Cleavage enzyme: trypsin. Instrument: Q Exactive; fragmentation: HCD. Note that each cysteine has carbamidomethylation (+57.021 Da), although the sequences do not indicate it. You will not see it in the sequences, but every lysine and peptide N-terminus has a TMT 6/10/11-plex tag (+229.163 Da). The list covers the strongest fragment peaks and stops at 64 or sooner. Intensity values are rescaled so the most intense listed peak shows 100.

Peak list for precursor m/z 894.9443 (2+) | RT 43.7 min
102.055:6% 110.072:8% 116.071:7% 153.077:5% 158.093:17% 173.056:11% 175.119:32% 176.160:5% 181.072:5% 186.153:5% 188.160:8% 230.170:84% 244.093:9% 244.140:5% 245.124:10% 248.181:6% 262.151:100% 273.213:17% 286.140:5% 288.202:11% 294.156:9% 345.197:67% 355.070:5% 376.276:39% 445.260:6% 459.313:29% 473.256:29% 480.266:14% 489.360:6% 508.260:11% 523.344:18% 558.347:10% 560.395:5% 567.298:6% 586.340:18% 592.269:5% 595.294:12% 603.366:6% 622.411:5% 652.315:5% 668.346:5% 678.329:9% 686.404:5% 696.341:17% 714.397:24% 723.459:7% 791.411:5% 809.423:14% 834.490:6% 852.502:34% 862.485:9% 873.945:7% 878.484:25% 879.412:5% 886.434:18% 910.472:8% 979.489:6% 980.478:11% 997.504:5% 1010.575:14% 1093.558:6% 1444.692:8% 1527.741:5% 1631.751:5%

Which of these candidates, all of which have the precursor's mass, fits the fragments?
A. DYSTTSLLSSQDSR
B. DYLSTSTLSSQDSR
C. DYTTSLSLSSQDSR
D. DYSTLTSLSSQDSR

D fits best.

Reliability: near certain, 99%
What each peak is: 158.093 -> y1-NH3 | 175.119 -> y1 | 230.170 -> tag ion | 244.093 -> internal QD | 244.140 -> y2-H2O | 245.124 -> y2-NH3 | 262.151 -> y2 | 345.197 -> b1 | 480.266 -> a2 | 508.260 -> b2 | 567.298 -> a3 | 592.269 -> y5 | 595.294 -> b3 | 668.346 -> a4 | 678.329 -> b4-H2O | 696.341 -> b4 | 791.411 -> b5-H2O | 809.423 -> b5 | 879.412 -> y8 | 886.434 -> precursor-NH3^2 | 910.472 -> b6 | 979.489 -> b7-H2O | 997.504 -> b7 | 1093.558 -> y10 | 1444.692 -> y13 | 1527.741 -> b12